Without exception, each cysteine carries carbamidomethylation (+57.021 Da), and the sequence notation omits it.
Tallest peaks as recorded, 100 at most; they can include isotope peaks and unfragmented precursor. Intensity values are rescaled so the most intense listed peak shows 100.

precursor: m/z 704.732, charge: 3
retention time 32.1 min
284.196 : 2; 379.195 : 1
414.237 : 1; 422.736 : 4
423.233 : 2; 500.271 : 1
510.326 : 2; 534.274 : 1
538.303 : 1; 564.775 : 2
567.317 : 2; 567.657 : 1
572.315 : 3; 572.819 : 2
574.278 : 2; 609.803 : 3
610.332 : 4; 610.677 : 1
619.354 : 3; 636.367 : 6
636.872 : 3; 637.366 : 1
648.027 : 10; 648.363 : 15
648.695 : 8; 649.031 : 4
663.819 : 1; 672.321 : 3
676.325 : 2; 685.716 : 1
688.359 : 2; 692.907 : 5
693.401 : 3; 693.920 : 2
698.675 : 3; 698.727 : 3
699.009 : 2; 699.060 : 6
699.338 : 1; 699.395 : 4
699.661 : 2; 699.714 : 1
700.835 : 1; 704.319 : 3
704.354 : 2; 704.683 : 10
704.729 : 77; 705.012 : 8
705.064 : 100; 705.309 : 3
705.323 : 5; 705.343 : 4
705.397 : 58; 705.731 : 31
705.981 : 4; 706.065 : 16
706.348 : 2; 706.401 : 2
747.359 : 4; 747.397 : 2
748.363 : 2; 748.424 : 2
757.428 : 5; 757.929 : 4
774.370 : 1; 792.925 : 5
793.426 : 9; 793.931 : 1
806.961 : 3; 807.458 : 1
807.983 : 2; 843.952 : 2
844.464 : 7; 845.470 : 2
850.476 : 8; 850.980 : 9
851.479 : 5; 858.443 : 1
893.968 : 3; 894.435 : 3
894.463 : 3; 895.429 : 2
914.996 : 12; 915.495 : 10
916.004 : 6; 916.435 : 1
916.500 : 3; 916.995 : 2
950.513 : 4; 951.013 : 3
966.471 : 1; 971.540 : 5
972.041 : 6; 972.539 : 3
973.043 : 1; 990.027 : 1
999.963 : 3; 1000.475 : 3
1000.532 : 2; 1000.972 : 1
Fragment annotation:
  619.354 y5
  844.464 y7 +PQ
  422.736 y7++
  572.315 y10++ +GNK
  636.367 y11++ +K
  692.907 y12++ +L
  757.428 y13++ +E
  806.961 y14++ +V
  850.476 y15++ +S
  914.996 y16++ +E
  610.332 y16+++
  971.540 y17++ +I
  648.027 y17+++
  284.196 b3 +GII
  500.271 b5 +ES
  748.424 y13-H2O++
  698.727 precursor-H2O+++
  699.060 precursor-NH3+++
  704.729 precursor+++
  572.819 y10++ M+1
  636.872 y11++ M+1
  648.363 y17+++ M+1
  648.695 y17+++ M+2
  649.031 y17+++ M+3
  699.395 precursor-NH3+++ M+1
  705.064 precursor+++ M+1
  757.929 y13++ M+1
  807.458 y14++ M+1
  845.470 y7 M+1
  850.980 y15++ M+1
  851.479 y15++ M+2
  915.495 y16++ M+1
  916.004 y16++ M+2
  916.500 y16++ M+3
  972.041 y17++ M+1
  972.539 y17++ M+2
  973.043 y17++ M+3
Peptide candidates:
#1 GIIESVELKGNKPQIIMSR: high
Modifications: none
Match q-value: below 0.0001
Source protein: Transcription termination/antitermination protein NusA (nusA, A0A444VV84)
Order not fixed by the main ion series: G1-I2, G10-K12, P13-Q14, I15-R19

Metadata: This one is from Flavobacterium sp. F52. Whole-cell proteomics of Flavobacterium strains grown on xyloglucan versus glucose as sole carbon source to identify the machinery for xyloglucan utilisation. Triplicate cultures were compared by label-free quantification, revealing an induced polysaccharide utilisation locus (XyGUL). Proteolysis was carried out with trypsin. Spectrometer: Orbitrap Fusion.